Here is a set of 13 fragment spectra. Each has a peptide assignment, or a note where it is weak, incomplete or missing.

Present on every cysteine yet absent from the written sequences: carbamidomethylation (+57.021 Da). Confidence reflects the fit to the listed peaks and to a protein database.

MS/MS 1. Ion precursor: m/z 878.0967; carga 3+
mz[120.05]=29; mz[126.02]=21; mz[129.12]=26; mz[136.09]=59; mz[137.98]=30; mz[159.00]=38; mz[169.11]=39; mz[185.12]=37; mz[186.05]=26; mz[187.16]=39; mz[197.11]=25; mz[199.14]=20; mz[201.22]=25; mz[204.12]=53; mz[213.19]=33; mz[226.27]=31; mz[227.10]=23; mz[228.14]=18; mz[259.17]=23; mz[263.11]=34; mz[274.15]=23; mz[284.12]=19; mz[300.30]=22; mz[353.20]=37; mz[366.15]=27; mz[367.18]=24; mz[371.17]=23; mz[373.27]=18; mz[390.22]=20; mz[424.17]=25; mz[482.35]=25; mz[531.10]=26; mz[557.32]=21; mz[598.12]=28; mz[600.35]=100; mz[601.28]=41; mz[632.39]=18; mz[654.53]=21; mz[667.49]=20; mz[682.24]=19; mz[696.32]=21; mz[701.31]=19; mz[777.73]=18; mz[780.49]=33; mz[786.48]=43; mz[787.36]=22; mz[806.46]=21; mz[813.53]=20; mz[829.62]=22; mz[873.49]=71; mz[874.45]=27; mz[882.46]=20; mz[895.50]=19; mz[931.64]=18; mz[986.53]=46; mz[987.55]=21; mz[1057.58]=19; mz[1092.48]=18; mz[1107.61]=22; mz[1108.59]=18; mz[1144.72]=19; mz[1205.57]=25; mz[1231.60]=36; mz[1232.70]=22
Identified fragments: 390.22 [y4], 600.35 [y6], 786.48 [y7], 873.49 [y8], 986.53 [y9], 1057.58 [y10], 1144.72 [y11], 1231.60 [y12], 213.19 [b2], 300.30 [b3], 371.17 [b4], 557.32 [b6], 813.53 [b8], 1205.57 [b11], 701.31 [b13^2+], 353.20 [b4-H2O], 882.46 [b9-H3PO4], 1107.61 [b11-H3PO4], 185.12 [a2], 159.00 [Imm-W], 601.28 [y6 iso1], 787.36 [y7 iso1], 874.45 [y8 iso1], 987.55 [y9 iso1], 1108.59 [b11-H3PO4 iso1], 1232.70 [y12 iso1]
Best candidate: IVSAGEQQS[Phospho]PQPVSSALSWPITGGR
Reliability: 0.95

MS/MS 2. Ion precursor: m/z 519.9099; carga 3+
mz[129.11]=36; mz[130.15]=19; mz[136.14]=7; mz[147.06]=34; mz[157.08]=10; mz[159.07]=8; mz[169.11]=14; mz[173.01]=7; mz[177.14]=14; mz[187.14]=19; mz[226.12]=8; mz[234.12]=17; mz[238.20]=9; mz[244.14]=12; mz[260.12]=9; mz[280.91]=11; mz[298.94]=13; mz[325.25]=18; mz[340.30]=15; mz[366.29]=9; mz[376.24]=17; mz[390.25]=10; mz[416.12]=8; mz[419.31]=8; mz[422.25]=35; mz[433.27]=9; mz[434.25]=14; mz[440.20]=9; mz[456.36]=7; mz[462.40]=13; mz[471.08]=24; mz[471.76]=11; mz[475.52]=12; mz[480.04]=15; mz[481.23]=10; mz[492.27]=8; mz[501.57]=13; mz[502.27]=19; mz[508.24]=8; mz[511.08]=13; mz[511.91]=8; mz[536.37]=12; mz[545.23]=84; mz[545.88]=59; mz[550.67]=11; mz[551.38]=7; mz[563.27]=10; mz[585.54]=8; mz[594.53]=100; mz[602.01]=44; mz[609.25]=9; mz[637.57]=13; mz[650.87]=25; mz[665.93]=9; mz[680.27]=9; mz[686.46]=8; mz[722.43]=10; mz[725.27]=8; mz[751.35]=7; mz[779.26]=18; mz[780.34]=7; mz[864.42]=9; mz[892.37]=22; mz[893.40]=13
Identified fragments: 147.06 [y1], 234.12 [y2], 434.25 [y4], 563.27 [y5], 550.67 [y9^2+], 594.53 [y10^2+], 650.87 [y11^2+], 686.46 [y12^2+], 187.14 [b2], 129.11 [y1-H2O], 602.01 [y11-H3PO4^2+], 637.57 [y12-H3PO4^2+], 665.93 [y13-H3PO4^2+], 169.11 [b2-H2O], 440.20 [b5-H2O], 159.07 [a2], 545.23 [y10-H3PO4^2+ or y5-H2O]
Best candidate: EGALSRVS[Phospho]DESLSK
Reliability: 0.60
Other candidates: EGALS[Phospho]RVSDESLSK, 0.35
Positional isomers that this scan does not fully resolve.

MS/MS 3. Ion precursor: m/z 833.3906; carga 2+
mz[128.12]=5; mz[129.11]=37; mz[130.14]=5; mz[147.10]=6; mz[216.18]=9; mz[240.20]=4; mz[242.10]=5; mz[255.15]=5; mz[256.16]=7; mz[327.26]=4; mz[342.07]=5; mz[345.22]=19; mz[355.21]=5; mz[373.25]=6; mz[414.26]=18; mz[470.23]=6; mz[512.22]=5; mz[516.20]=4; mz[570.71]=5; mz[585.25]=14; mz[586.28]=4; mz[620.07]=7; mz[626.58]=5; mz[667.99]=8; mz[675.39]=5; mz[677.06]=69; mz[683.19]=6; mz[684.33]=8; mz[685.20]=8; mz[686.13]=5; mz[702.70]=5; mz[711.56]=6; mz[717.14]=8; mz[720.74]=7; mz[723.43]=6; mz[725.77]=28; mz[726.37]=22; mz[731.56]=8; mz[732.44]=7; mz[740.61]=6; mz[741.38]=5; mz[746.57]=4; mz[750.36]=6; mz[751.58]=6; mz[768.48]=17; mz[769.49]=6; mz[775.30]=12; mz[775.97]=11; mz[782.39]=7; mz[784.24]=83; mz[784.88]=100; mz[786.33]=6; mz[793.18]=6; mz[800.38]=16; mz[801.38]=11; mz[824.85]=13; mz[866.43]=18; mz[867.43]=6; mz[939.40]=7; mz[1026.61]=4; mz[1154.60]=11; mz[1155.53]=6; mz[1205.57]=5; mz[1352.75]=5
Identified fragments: 147.10 [y1], 345.22 [y3], 512.22 [y4], 866.43 [y7], 725.77 [y12^2+], 216.18 [b2], 800.38 [b7], 1026.61 [b9], 1154.60 [b10], 129.11 [y1-H2O], 327.26 [y3-H2O], 414.26 [y4-H3PO4], 768.48 [y7-H3PO4], 1352.75 [y12-H3PO4], 677.06 [y12-H3PO4^2+], 782.39 [b7-H2O], 711.56 [b13-H3PO4^2+], 784.88 [precursor-H3PO4^2+], 801.38 [b7 iso1], 867.43 [y7 iso1], 1155.53 [b10 iso1]
Best candidate: SKPDEKDPEKS[Phospho]PTK
Reliability: 0.98

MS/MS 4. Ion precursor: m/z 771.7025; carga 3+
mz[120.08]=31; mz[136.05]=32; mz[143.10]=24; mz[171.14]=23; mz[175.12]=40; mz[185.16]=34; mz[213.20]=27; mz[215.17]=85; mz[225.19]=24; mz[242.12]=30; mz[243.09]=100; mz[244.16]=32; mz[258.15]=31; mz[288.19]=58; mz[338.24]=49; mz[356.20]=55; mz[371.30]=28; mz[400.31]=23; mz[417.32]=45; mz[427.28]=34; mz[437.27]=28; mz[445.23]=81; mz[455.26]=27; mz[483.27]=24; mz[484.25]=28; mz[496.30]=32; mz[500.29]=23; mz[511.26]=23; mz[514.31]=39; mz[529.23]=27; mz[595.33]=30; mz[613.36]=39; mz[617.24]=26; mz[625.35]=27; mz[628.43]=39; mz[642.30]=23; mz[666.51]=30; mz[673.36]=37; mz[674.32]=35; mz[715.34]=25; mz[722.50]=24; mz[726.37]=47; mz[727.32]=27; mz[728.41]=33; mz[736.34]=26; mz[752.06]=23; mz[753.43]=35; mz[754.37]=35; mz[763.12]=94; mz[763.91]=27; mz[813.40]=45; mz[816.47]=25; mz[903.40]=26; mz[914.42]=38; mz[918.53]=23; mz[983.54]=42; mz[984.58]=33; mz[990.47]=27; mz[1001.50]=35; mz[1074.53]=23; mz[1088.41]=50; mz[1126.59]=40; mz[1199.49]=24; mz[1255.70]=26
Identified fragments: 445.23 [y4], 813.40 [y7], 914.42 [y8], 1001.50 [y9], 1088.41 [y10], 243.09 [b2], 356.20 [b3], 455.26 [b4], 514.31 [y5-H3PO4], 715.34 [y7-H3PO4], 816.47 [y8-H3PO4], 903.40 [y9-H3PO4], 990.47 [y10-H3PO4], 1199.49 [y11-H2O], 617.24 [y12-H3PO4^2+], 225.19 [b2-H2O], 338.24 [b3-H2O], 437.27 [b4-H2O], 595.33 [b6-H2O], 215.17 [a2], 613.36 [b6 or b11^2+], 726.37 [y6 or b7], 983.54 [b9 or b18^2+]
Best candidate: ELLVSALQELESSTSNS[Phospho]PSNK
Reliability: 0.95

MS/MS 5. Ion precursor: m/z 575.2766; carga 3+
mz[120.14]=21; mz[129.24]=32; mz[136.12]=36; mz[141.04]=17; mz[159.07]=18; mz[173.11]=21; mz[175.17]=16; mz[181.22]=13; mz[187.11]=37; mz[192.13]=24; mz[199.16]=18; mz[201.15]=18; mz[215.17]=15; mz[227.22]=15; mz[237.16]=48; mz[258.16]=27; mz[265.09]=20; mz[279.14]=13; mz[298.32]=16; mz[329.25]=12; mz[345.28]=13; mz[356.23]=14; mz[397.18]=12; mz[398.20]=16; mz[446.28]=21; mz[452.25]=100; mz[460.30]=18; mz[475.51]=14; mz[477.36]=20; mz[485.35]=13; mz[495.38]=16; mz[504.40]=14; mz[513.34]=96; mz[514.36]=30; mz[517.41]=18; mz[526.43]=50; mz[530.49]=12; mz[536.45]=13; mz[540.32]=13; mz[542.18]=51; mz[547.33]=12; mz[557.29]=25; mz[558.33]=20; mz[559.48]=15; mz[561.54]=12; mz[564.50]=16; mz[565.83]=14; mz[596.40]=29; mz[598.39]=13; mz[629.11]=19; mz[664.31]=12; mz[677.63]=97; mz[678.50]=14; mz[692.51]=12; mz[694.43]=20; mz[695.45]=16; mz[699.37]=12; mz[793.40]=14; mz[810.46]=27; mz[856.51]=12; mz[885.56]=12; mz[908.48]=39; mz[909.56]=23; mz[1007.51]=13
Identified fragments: 513.34 [y5], 694.43 [y6], 793.40 [y7], 908.48 [y8], 1007.51 [y9], 504.40 [y9^2+], 187.11 [b2], 258.16 [b3], 329.25 [b4], 129.24 [y1-H2O], 201.15 [y2-NH3], 596.40 [y6-H3PO4], 810.46 [y8-H3PO4], 699.37 [b8-H2O], 557.29 [b12-H3PO4^2+], 159.07 [a2], 398.20 [b5-H2O or y4-H2O], 495.38 [y5-H2O or y9-H2O^2+], 514.36 [y5 iso1]
Best candidate: ADAASSLTVDVT[Phospho]PPTAK
Reliability: 0.98

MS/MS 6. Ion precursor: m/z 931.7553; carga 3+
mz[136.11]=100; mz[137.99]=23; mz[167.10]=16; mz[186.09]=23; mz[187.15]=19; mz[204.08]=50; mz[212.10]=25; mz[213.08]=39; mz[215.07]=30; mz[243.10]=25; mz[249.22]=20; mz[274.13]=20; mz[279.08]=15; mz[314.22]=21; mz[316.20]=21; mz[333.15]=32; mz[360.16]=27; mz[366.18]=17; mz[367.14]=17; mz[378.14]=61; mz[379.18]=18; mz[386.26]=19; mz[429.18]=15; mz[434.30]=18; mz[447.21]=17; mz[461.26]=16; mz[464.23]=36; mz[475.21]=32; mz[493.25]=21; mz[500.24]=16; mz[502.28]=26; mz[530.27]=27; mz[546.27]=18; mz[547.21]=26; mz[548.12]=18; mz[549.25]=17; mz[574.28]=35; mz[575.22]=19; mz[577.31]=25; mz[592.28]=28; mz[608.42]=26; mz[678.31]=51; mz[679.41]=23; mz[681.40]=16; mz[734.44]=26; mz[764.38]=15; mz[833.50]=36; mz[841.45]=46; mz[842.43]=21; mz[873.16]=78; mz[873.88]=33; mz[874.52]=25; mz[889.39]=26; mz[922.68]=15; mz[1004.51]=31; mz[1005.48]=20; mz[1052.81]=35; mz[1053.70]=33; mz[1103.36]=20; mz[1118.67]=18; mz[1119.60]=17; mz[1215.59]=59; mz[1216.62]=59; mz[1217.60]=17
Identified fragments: 333.15 [y3], 167.10 [y3^2+], 464.23 [y4], 577.31 [y5], 678.31 [y6], 841.45 [y7], 1004.51 [y8], 1215.59 [y10], 608.42 [y10^2+], 873.88 [y14^2+], 1052.81 [y17^2+], 215.07 [b2], 378.14 [b3], 592.28 [b5], 447.21 [y4-NH3], 764.38 [y12-H2O^2+], 360.16 [b3-H2O], 574.28 [b5-H2O], 136.11 [Imm-Y], 379.18 [b3 iso1], 679.41 [y6 iso1], 842.43 [y7 iso1], 1005.48 [y8 iso1]
Best candidate: VDYLTPDFPSLS[Phospho]YPNYYTLMTGR
Reliability: 0.55
Other candidates: VDYLTPDFPS[Phospho]LSYPNYYTLMTGR, 0.40
Positional isomers that this scan does not fully resolve.

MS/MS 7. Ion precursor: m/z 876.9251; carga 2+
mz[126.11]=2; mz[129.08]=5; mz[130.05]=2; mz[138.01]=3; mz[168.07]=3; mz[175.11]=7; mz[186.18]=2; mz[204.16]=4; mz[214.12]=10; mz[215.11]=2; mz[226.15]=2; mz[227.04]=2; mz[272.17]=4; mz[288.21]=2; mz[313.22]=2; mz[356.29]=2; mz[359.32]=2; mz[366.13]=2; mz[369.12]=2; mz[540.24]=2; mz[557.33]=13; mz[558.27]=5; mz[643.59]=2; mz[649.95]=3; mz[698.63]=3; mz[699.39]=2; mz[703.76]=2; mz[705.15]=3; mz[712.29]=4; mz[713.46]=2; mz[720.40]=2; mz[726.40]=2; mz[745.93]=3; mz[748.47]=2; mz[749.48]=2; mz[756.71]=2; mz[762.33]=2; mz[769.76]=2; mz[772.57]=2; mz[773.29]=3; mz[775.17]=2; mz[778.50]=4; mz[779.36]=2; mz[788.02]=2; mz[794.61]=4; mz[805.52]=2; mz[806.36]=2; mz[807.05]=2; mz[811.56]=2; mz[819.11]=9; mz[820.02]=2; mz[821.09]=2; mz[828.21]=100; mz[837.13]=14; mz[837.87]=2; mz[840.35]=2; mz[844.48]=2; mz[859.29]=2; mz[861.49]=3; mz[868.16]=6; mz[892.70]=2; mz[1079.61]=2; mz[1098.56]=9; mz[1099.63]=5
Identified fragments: 175.11 [y1], 288.21 [y2], 359.32 [y3], 557.33 [y5], 861.49 [b8], 794.61 [y8-H3PO4], 1098.56 [b11-H3PO4], 828.21 [precursor-H3PO4^2+], 558.27 [y5 iso1], 1099.63 [b11-H3PO4 iso1]
Best candidate: AASPYSQRPAS[Phospho]PTAIR
Reliability: 0.98

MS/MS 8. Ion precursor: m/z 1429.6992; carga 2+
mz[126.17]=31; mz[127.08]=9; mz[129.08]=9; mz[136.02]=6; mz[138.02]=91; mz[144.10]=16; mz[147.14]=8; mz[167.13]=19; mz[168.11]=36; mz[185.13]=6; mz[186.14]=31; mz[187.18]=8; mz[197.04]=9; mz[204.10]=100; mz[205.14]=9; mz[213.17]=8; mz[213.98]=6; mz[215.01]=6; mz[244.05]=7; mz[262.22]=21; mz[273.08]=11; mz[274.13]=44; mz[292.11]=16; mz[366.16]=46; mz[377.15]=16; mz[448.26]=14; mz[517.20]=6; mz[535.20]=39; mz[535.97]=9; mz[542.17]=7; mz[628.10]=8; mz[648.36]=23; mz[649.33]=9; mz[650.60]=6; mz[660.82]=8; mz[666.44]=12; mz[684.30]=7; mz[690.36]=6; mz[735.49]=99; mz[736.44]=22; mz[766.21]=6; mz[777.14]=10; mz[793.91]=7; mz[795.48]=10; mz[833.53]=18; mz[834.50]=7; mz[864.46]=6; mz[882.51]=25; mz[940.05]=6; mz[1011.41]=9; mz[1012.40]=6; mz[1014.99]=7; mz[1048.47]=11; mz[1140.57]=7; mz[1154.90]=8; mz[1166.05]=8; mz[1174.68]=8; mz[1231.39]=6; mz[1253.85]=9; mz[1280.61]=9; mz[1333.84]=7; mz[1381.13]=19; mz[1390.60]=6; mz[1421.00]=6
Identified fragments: 147.14 [y1], 262.22 [y2], 377.15 [y3], 448.26 [y4], 535.20 [y5], 648.36 [y6], 795.48 [y7], 882.51 [y8], 1011.41 [y9], 1174.68 [y10], 213.17 [b2], 666.44 [b6], 833.53 [b7], 1140.57 [b10], 1253.85 [b11], 129.08 [y1-H2O], 517.20 [y5-H2O], 864.46 [y8-H2O], 1166.05 [y21-H2O^2+], 735.49 [b7-H3PO4], 650.60 [b13-H3PO4^2+], 793.91 [b16-H3PO4^2+], 940.05 [b18-H3PO4^2+], 185.13 [a2], 1381.13 [precursor-H3PO4^2+], 136.02 [Imm-Y], 649.33 [y6 iso1], 736.44 [b7-H3PO4 iso1], 834.50 [b7 iso1], 1012.40 [y9 iso1]
Best candidate: VLSPLRS[Phospho]PPLIGSESAYESFLSADDK
Reliability: 0.95

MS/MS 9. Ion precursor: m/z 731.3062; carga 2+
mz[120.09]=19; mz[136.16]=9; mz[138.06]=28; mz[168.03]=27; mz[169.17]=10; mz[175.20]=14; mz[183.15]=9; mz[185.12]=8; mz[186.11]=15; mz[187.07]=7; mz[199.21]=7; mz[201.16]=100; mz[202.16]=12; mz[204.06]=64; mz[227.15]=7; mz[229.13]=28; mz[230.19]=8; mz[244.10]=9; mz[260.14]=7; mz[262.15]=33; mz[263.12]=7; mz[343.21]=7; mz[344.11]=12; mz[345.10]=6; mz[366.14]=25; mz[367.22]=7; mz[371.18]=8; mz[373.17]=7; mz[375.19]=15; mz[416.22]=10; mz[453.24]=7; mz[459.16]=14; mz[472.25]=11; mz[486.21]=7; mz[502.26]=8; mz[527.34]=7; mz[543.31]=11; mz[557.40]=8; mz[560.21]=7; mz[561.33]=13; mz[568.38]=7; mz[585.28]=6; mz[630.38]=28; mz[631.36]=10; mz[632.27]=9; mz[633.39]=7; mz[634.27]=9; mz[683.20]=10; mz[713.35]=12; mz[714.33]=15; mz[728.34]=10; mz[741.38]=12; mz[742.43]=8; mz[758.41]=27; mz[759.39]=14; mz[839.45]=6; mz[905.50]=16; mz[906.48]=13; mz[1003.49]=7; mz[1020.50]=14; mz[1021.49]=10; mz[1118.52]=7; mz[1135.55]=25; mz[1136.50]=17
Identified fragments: 175.20 [y1], 262.15 [y2], 375.19 [y3], 561.33 [y4], 728.34 [y5], 1003.49 [y7], 502.26 [y7^2+], 1118.52 [y8], 229.13 [b2], 344.11 [b3], 459.16 [b4], 244.10 [y2-H2O], 543.31 [y4-H2O], 630.38 [y5-H3PO4], 758.41 [y6-H3PO4], 839.45 [y6-NH3], 905.50 [y7-H3PO4], 453.24 [y7-H3PO4^2+], 1020.50 [y8-H3PO4], 1135.55 [y9-H3PO4], 568.38 [y9-H3PO4^2+], 201.16 [a2], 120.09 [Imm-F], 631.36 [y5-H3PO4 iso1], 759.39 [y6-H3PO4 iso1], 1021.49 [y8-H3PO4 iso1], 1136.50 [y9-H3PO4 iso1]
Best candidate: DLDDFQS[Phospho]WLSR
Reliability: 0.98

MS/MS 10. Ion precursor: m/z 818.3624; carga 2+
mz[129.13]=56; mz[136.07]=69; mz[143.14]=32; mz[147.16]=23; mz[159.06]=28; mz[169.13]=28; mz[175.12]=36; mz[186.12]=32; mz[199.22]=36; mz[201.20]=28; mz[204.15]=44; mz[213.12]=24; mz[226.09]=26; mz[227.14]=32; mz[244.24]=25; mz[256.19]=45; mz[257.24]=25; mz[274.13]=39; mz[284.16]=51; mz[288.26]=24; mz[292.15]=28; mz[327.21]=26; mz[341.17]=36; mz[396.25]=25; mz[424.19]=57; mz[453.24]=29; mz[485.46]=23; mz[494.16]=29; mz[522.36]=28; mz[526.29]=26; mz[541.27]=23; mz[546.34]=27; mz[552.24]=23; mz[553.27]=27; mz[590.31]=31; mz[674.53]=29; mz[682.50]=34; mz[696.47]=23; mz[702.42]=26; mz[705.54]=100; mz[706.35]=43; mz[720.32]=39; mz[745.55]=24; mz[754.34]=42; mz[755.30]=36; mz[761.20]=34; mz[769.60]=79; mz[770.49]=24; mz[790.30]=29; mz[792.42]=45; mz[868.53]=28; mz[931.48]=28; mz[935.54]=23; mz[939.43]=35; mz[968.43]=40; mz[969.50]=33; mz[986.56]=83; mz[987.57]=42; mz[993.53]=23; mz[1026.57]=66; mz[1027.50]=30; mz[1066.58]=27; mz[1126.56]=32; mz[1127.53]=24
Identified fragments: 175.12 [y1], 288.26 [y2], 546.34 [y4], 674.53 [y5], 761.20 [y6], 986.56 [y9], 754.34 [y13^2+], 129.13 [b2], 226.09 [b3], 1126.56 [y11-H3PO4], 745.55 [y13-H2O^2+], 552.24 [b6-H3PO4], 769.60 [precursor-H3PO4^2+], 159.06 [Imm-W], 987.57 [y9 iso1], 1127.53 [y11-H3PO4 iso1]
Best candidate: GAPWGT[Phospho]PGASQEELR
Reliability: 0.70
Other candidates: GAPWGTPGAS[Phospho]QEELR, 0.30
Positional isomers that this scan does not fully resolve.

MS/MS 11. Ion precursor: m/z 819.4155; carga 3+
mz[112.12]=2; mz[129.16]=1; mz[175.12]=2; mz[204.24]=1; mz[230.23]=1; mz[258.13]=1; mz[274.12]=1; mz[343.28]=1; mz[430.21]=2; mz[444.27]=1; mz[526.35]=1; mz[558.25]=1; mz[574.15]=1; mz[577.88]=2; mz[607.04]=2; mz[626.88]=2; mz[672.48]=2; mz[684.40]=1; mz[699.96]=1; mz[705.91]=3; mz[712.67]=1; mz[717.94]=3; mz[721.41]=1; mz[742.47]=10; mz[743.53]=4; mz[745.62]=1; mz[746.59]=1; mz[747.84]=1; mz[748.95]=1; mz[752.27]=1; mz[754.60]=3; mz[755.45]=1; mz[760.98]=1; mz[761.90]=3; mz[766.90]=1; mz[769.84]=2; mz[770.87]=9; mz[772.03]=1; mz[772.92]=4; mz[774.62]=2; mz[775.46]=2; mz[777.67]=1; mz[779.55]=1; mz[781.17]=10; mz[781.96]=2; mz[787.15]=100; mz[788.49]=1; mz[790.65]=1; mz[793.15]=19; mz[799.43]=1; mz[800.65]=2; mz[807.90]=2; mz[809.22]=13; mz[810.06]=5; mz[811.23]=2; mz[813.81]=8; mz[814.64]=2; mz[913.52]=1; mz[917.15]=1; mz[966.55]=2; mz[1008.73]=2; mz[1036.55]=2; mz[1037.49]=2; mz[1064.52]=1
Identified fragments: 607.04 [b12^2+], 705.91 [b14^2+], 809.22 [b16-H3PO4^2+], 742.47 [y7 or y14^2+], 787.15 [precursor-H3PO4^3+]
Best candidate: AQGIRPRPPPAAPTHS[Phospho]PSQSPAR
Reliability: 0.85
Other candidates: AQGIRPRPPPAAPT[Phospho]HSPSQSPAR, 0.10
Positional isomers that this scan does not fully resolve.

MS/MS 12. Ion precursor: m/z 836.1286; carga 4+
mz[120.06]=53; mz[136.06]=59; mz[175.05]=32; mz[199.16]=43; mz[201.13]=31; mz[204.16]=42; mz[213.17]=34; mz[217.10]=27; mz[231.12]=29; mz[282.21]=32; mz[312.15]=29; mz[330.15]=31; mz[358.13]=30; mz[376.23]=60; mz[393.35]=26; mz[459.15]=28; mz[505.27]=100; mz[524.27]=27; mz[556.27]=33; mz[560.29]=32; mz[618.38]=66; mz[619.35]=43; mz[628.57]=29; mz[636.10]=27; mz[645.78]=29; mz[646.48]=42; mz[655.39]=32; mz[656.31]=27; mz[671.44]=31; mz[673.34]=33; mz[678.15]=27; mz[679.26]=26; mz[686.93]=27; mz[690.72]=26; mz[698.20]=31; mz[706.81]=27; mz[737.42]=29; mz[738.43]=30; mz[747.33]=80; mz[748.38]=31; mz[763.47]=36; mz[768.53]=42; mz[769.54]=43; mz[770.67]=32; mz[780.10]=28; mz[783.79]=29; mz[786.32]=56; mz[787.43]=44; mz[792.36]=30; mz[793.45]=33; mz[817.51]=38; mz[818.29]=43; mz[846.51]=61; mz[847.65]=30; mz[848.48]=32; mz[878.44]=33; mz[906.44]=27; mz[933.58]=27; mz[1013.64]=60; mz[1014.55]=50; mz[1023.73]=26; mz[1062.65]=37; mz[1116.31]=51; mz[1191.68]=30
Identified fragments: 376.23 [y3], 505.27 [y4], 618.38 [y5], 747.33 [y6], 1062.65 [y9], 1191.68 [y10], 818.29 [y14^2+], 459.15 [b4], 560.29 [b5], 673.34 [b6], 1013.64 [b9], 175.05 [y1 or a2], 1116.31 [y19^2+ or y20-H3PO4^2+], 748.38 [y6 iso1]
Best candidate: DSQQTLINIPS[Phospho]LNDSDSEIEDISEIESNR
Reliability: 0.70
Other candidates: DSQQTLINIPSLNDS[Phospho]DSEIEDISEIESNR, 0.15; DSQQTLINIPSLNDSDS[Phospho]EIEDISEIESNR, 0.10
Positional isomers that this scan does not fully resolve.

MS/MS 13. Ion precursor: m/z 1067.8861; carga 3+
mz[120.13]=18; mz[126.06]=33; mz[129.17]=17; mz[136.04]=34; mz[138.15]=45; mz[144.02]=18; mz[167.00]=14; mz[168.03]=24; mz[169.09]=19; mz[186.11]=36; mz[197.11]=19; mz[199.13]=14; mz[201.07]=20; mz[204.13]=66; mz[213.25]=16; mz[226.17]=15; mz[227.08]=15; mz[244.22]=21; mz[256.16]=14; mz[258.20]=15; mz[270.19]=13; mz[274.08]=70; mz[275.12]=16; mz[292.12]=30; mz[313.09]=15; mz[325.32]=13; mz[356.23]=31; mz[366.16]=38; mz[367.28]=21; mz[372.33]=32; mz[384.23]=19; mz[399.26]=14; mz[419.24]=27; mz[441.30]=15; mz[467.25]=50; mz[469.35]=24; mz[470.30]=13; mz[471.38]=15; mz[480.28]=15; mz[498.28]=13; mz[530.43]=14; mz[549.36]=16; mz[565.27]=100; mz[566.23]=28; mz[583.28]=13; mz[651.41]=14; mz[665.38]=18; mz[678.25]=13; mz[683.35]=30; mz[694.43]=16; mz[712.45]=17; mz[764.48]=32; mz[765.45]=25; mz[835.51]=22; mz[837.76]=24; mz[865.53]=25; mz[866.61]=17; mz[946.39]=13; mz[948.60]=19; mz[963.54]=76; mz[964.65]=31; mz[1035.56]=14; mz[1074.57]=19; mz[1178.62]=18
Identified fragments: 244.22 [y2], 565.27 [y5], 678.25 [y6], 963.54 [y9], 1178.62 [y11], 356.23 [b4], 469.35 [b5], 665.38 [b7], 764.48 [b8], 835.51 [b9], 948.60 [b10], 129.17 [y1-H2O], 226.17 [y2-H2O], 467.25 [y5-H3PO4], 865.53 [y9-H3PO4], 1074.57 [y10-NH3], 549.36 [b6-NH3], 441.30 [a5], 136.04 [Imm-Y], 566.23 [y5 iso1], 866.61 [y9-H3PO4 iso1], 964.65 [y9 iso1]
Best candidate: LGGQLPVVAISLSEYPASGALSQPTSIPGS[Phospho]PK
Reliability: 0.99

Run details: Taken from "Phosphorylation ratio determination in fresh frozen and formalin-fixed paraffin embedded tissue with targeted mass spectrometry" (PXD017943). The sample comes from Homo sapiens. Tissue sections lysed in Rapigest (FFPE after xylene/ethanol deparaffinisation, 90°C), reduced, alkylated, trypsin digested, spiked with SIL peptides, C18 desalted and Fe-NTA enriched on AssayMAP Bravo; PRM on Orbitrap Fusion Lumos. Recorded on Orbitrap Fusion Lumos. MS2 resolution: low (0.5 m/z tolerance).